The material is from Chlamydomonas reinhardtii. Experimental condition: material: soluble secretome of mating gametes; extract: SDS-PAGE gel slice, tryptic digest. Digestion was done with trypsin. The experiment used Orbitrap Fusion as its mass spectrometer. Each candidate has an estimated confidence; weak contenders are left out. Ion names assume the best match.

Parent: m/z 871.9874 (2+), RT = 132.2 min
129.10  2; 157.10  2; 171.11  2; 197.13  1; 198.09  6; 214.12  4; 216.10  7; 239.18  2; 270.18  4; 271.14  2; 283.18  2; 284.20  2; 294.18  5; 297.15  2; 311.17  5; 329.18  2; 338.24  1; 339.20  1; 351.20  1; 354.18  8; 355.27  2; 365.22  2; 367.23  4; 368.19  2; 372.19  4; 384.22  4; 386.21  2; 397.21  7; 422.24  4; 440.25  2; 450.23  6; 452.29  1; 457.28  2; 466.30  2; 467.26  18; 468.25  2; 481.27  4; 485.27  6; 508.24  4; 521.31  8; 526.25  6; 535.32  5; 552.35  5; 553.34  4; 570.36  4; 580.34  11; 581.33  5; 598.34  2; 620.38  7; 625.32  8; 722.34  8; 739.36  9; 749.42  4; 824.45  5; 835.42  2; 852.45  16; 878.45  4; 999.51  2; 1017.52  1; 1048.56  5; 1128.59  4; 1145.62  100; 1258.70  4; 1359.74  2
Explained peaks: 294.18: y2 +FK, 521.31: y4 +NI, 620.38: y5 +V, 749.42: y6 +E, 878.45: y7 +E, 1048.56: y9 +GI, 1145.62: y10 +P, 1258.70: y11 +I, 1359.74: y12 +T, 171.11: b2 +LG, 270.18: b3 +V, 384.22: b4 +N, 485.27: b5 +T, 129.10: y1-H2O, 1128.59: y10-NH3, 467.26: b5-H2O, 580.34: b6-H2O, 581.33: b6-NH3, 457.28: a5, 157.10: internal-GV, 198.09: internal-NT-H2O, 214.12: internal-VN, 216.10: internal-NT, 271.14: internal-GVN, 311.17: internal-NTI-H2O, 329.18: internal-NTI, 372.19: internal-GVNT, 397.21: internal-PGIE, 526.25: internal-PGIEE, 625.32: internal-PGIEEV
Assignment: LGVNTIPGIEEVNIFK (99%)
Modified residues: none
Error: -0.7 ppm
Backbone bonds with an ion: 11 of 15
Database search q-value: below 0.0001
Taxon: Chlamydomonas reinhardtii
Neutral mass: 1741.960 Da
Order not shown by the fragments: L1-G2, G8-I9, N13-I14, F15-K16